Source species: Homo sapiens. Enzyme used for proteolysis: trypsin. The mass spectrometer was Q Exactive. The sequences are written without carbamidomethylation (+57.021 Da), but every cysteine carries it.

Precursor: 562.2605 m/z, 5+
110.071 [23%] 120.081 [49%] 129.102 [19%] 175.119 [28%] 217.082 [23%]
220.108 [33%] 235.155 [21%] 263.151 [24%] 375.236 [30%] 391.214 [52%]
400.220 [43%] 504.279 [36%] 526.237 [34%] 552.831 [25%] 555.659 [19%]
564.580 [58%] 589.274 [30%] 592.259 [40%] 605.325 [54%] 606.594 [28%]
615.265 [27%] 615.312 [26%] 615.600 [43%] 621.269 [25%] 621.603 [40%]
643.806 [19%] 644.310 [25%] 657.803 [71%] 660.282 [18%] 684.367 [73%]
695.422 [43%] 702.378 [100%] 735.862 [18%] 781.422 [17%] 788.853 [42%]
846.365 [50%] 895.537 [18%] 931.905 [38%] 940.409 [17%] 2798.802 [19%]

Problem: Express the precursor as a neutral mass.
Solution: Taking the proton mass 1.00728 off the m/z and then multiplying by 5 gives 2806.266 Da.

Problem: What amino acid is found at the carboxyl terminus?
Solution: Arginine (R)

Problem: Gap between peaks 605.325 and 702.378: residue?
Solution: The residue matching the gap of 97.053 is proline (P), residue mass 97.053.

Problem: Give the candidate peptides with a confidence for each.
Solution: AEMGRN(+0.98)RDFVHFDDTSEPPTETVR, probability 0.90

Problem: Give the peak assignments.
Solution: y6 (702.378); y6-H2O (684.367); b11^2+ (657.803); b14^3+ (564.580); y5 (605.325); y7-H2O^2+ (391.214); b14^2+ (846.365); Imm-F (120.081); y7^2+ (400.220); b13^2+ (788.853); y4 (504.279); b13^3+ (526.237); y3 (375.236); b10^2+ (589.274); y1 (175.119); internal-DT (217.082); Imm-H (110.071); b6 (660.282); b16^2+ (940.409); y7-H2O (781.422)

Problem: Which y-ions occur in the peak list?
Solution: y1, y3, y4, y5, y6 and y7.

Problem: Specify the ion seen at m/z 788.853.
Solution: m/z 788.853 is due to b13^2+, that is, the first 13 residues (AEMGRNRDFVHFD), charge 2+.

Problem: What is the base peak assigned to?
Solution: m/z 702.378 is identified as y6, representing the last 6 residues (PTETVR), charge 1+.

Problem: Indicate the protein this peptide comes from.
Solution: Alpha-2-macroglobulin (A2M, Q7SIH1, Bos taurus), residues 711 to 734.